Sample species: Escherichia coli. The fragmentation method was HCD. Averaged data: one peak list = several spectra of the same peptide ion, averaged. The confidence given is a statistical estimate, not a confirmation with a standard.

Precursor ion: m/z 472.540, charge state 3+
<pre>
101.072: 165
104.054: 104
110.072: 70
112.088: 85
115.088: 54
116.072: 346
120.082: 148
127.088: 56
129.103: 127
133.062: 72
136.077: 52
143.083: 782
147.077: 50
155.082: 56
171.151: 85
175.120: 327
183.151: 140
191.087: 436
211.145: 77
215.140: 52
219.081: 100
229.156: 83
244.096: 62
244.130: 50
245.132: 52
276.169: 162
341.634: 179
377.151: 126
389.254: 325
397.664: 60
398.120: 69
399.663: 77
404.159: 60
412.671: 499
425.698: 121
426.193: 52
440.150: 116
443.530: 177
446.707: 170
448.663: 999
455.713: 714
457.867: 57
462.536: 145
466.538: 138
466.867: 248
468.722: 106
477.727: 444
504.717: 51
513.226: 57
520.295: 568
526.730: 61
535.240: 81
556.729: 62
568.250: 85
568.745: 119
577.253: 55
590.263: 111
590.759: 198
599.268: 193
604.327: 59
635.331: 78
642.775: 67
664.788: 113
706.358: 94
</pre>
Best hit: SMQDPIADMLTR with a potassium ion in place of a proton (+37.956 Da); the site is not settled
How sure: high
Species: Escherichia coli
Peak annotations: 101.072 immonium Q | 104.054 immonium M | 112.088 immonium R-NH3 | 175.120 y(1) | 191.087 a(2) | 219.081 b(2) | 276.169 y(2) | 389.254 y(3) | 443.530 y(11)^3+ | 466.538 precursor-H2O^3+ | 466.867 precursor-NH3^3+ | 520.295 y(4) | 526.730 y(9)-NH3^2+ | 535.240 y(9)^2+ | 590.263 y(10)-H2O^2+ | 590.759 y(10)-NH3^2+ | 599.268 y(10)^2+ | 635.331 y(5) | 664.788 y(11)^2+ | 706.358 y(6)